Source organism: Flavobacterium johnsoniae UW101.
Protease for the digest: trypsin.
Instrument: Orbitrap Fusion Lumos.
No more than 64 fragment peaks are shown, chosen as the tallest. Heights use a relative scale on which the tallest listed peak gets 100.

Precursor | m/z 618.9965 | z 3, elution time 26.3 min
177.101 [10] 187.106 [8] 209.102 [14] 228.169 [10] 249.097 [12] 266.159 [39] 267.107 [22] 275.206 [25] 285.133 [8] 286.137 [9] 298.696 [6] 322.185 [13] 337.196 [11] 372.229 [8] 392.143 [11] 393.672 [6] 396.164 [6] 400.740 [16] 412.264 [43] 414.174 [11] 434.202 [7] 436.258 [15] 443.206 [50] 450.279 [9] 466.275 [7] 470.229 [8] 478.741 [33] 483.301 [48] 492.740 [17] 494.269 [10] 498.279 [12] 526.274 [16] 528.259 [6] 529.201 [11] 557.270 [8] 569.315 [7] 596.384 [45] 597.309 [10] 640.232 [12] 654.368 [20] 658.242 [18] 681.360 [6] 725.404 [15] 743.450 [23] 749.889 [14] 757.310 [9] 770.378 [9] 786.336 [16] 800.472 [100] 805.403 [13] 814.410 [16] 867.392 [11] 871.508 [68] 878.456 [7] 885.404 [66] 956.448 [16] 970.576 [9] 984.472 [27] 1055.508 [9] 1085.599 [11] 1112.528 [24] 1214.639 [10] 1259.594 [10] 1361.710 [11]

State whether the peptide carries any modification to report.
No, none.

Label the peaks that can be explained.
y2 +KK = 275.206, y3 +H = 412.264, y4 +A = 483.301, y5 +L = 596.384, y5(2+) = 298.696, y6 +F = 743.450, y6(2+) = 372.229, y7 +G = 800.472, y7(2+) = 400.740, y8 +A = 871.508, y8(2+) = 436.258, y9 +V = 970.576, y10 +D = 1085.599, y11 +E = 1214.639, y12 +F = 1361.710, y12(2+) = 681.360, y13(2+) +H = 749.889, y14(2+) +E = 814.410, y15(2+) +K = 878.456, b2 +VK = 228.169, b4 +EH = 494.269, b6 +FE = 770.378, b7 +D = 885.404, b7(2+) = 443.206, b8 +V = 984.472, b8(2+) = 492.740, b9 +A = 1055.508, b9(2+) = 528.259, b10 +G = 1112.528, b11 +F = 1259.594, y4-NH3 = 466.275, y14-H2O(2+) = 805.403, b7-H2O = 867.392, b7-H2O(2+) = 434.202, internal-AH = 209.102, internal-EH-H2O = 249.097, internal-HK = 266.159, internal-EH = 267.107, internal-HF = 285.133, internal-DVA = 286.137, internal-LAH = 322.185, internal-AHK = 337.196, internal-FED = 392.143, internal-EHF-H2O = 396.164, internal-EHF = 414.174, internal-LAHK = 450.279, internal-HFED = 529.201

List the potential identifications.
1. VKEHFEDVAGFLAHKK	very strong, 99%

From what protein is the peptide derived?
Probable ATP-binding protein YbiT (Fjoh_0106, A5FNS7), residues 520 to 535.